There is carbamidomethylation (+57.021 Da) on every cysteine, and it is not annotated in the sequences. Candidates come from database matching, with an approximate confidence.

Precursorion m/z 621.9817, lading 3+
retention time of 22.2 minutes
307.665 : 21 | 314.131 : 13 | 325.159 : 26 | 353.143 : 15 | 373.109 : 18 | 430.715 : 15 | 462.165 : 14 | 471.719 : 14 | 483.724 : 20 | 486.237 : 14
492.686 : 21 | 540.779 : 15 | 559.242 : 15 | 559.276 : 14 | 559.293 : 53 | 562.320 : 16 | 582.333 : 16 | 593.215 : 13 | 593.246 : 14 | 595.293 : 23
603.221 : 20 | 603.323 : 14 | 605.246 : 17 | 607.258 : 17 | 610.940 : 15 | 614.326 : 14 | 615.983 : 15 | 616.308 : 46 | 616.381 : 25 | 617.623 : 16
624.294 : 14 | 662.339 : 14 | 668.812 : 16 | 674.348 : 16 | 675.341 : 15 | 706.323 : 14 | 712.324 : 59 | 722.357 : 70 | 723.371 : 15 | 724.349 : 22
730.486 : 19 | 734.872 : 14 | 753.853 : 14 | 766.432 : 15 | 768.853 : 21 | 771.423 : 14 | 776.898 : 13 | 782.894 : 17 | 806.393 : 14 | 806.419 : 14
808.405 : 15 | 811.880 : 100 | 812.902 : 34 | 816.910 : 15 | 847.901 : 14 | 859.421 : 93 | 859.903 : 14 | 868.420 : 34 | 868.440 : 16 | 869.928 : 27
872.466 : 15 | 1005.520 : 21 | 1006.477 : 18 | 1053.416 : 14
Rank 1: KLAQSAQMFHYQQQR (confidence 99%)
Modified residues: none | Chemical formula: C81H126N26O23S | Calculated mass: 1862.9210 Da | Error: +1.2 ppm | Neutral mass: 1862.923 Da
Fragment matches:
307.665 : 21 <?> | 314.131 : 13 <?> | 325.159 : 26 <?> | 353.143 : 15 <?> | 373.109 : 18 <?> | 430.715 : 15 <?> | 462.165 : 14 <?> | 471.719 : 14 <?> | 483.724 : 20 <?> | 486.237 : 14 <?>
492.686 : 21 <?> | 540.779 : 15 <?> | 559.242 : 15 <?> | 559.276 : 14 <?> | 559.293 : 53 <y4> | 562.320 : 16 <?> | 582.333 : 16 <b6-NH3> | 593.215 : 13 <?> | 593.246 : 14 <?> | 595.293 : 23 <?>
603.221 : 20 <?> | 603.323 : 14 <?> | 605.246 : 17 <?> | 607.258 : 17 <?> | 610.940 : 15 <?> | 614.326 : 14 <?> | 615.983 : 15 <prec-H2O^3> | 616.308 : 46 <prec-NH3^3> | 616.381 : 25 <?> | 617.623 : 16 <?>
624.294 : 14 <?> | 662.339 : 14 <?> | 668.812 : 16 <y10^2> | 674.348 : 16 <?> | 675.341 : 15 <?> | 706.323 : 14 <?> | 712.324 : 59 <y11^2> | 722.357 : 70 <y5> | 723.371 : 15 <?> | 724.349 : 22 <?>
730.486 : 19 <?> | 734.872 : 14 <?> | 753.853 : 14 <?> | 766.432 : 15 <?> | 768.853 : 21 <?> | 771.423 : 14 <?> | 776.898 : 13 <?> | 782.894 : 17 <?> | 806.393 : 14 <?> | 806.419 : 14 <?>
808.405 : 15 <?> | 811.880 : 100 <y13^2> | 812.902 : 34 <?> | 816.910 : 15 <?> | 847.901 : 14 <?> | 859.421 : 93 <y6> | 859.903 : 14 <y14-NH3^2> | 868.420 : 34 <y14^2> | 868.440 : 16 <?> | 869.928 : 27 <?>
872.466 : 15 <?> | 1005.520 : 21 <b9> | 1006.477 : 18 <y7> | 1053.416 : 14 <?>

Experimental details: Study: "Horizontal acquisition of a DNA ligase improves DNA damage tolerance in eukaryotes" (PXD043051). The sample under study is from Adineta vaga. Sample conditions: material: whole animal soluble protein extract. Proteins were proteolysed with trypsin. For these measurements the instrument was timsTOF Pro.